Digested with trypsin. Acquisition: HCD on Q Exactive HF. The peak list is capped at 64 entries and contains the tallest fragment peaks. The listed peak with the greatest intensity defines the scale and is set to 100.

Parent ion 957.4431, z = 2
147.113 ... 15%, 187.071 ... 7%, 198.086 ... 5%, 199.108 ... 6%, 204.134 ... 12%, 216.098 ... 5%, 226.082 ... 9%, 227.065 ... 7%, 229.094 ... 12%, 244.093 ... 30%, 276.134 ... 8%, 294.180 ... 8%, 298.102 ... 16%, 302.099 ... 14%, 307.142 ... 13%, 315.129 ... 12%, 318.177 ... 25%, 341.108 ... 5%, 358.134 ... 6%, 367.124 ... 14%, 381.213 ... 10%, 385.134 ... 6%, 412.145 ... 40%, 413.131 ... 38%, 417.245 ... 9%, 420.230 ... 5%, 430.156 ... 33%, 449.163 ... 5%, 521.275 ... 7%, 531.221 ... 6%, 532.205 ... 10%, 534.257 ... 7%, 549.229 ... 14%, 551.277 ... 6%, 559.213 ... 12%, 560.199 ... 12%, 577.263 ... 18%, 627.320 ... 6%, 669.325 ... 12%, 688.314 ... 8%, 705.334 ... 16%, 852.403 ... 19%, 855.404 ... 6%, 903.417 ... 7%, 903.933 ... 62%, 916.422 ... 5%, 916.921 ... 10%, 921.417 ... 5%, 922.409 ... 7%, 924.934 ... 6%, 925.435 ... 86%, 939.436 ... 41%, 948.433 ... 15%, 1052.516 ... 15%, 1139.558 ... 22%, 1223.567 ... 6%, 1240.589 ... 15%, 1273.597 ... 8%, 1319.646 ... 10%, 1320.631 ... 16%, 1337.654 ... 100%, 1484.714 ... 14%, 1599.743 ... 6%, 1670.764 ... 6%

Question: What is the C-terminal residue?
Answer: Lysine, symbol K.

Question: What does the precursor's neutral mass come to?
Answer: Multiplying (m/z − 1.00728) by 2 gives a neutral mass of 1912.872 Da.

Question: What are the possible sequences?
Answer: QDADFPTSLSFQC[+57.0215]VNGK (90%)

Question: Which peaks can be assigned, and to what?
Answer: 147.11 y(1), 204.13 y(2), 318.18 y(3), 417.25 y(4), 705.33 y(6), 852.40 y(7), 939.44 y(8), 1052.52 y(9), 1139.56 y(10), 1240.59 y(11), 1337.65 y(12), 669.33 y(12)(2+), 1484.71 y(13), 1599.74 y(14), 1670.76 y(15), 244.09 b(2), 315.13 b(3), 430.16 b(4), 688.31 y(6)-NH3, 921.42 y(8)-H2O, 922.41 y(8)-NH3, 1223.57 y(11)-NH3, 1319.65 y(12)-H2O, 1320.63 y(12)-NH3, 226.08 b(2)-H2O, 227.07 b(2)-NH3, 298.10 b(3)-NH3, 412.15 b(4)-H2O, 413.13 b(4)-NH3, 559.21 b(5)-H2O, 560.20 b(5)-NH3, 216.10 a(2), 948.43 precursor-H2O(2+), 187.07 internal DA, 199.11 internal PT, 276.13 internal FQ, 302.10 internal DAD, 449.16 internal DADF

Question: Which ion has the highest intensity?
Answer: The m/z 1337.654 peak is y(12), meaning the last 12 residues (PTSLSFQCVNGK), charge 1+.

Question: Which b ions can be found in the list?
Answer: b2, b3 and b4.